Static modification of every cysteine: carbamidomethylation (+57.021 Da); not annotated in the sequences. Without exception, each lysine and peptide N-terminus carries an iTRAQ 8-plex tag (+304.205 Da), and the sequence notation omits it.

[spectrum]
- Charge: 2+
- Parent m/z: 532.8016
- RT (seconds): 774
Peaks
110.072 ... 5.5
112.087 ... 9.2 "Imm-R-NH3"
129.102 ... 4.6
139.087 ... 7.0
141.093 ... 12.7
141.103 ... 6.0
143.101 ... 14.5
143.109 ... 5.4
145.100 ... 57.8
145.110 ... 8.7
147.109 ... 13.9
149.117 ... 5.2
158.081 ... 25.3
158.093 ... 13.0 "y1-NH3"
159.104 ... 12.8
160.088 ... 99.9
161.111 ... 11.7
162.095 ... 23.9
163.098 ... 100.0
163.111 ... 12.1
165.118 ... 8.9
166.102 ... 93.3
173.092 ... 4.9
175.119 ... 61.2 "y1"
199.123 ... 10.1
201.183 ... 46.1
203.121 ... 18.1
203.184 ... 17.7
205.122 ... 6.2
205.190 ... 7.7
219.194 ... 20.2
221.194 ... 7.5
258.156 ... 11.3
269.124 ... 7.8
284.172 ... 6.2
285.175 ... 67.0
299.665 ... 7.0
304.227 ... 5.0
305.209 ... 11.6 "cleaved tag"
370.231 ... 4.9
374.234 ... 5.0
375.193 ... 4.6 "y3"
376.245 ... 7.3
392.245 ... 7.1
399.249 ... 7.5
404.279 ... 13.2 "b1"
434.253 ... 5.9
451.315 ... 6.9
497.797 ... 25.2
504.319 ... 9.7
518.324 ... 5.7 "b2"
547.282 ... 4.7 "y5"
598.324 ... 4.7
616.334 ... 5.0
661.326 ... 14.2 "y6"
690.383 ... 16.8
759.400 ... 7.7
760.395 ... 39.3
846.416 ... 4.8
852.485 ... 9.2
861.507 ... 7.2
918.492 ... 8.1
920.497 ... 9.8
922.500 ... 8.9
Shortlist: {"VNATAER": "90%"}
Mods: only the fixed ones
Elemental formula: C37[13C]7H77N14[15N]O15
Explained intensity: 12%
Bond coverage: 4 of 6
Taxon: Microcystis aeruginosa

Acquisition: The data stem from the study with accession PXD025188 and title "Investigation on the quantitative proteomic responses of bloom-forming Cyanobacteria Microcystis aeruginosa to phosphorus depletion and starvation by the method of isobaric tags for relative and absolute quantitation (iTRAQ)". The sample material stems from Microcystis aeruginosa. Conditions of this sample: strain: FACHB-905; material: cells; medium: BG-11 with varied phosphorus; time: 7 days; mixed conditions: phosphorus 5.4 mg/L (2 replicates), 0.054 mg/L (3 replicates), 0 mg/L (3 replicates); fraction: SCX fraction 6. The digest was prepared with trypsin. Precursors were fragmented using HCD; instrument: Q Exactive HF.